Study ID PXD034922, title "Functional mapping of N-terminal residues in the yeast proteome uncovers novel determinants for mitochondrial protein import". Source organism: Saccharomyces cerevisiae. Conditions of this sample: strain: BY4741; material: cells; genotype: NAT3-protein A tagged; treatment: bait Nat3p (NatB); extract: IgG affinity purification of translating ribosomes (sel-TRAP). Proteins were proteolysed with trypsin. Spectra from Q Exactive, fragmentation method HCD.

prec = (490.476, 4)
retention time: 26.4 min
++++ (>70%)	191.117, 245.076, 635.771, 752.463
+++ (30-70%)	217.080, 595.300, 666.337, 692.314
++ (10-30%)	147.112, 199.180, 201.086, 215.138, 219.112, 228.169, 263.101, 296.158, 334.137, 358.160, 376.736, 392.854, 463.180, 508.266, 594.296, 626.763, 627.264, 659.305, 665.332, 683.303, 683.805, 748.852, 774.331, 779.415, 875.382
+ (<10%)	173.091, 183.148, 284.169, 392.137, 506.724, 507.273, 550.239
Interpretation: AFDEIIGNSHTDSSSNHK
Reliability: 99%
Molecular formula: C81H123N25O32 | Calculated mass: 1957.8766 Da | Share of listed intensity explained: 62% | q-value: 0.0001 | Source protein: RNA annealing protein YRA2 (YRA2, P36036) | Residues: 4-21 | Taxon: Saccharomyces cerevisiae | Measured neutral mass: 1957.875 Da | Residues whose order the peaks leave open: A1-F2, G7-N8, S13-N16
Peak identities: y1 = 147.112, a2 = 191.117, int TD = 217.080, b2 = 219.112, int DE = 245.076, int FD = 263.101, y2 = 284.169, b3 = 334.137, int DEI = 358.160, b4 = 463.180, y9++ = 506.724, y10++ = 550.239, y12-H2O++ = 626.763, y12-NH3++ = 627.264, y12++ = 635.771, y6 = 659.305, y13-H2O++ = 683.303, y13-NH3++ = 683.805, y13++ = 692.314, y14++ = 748.852, y7 = 774.331, y8 = 875.382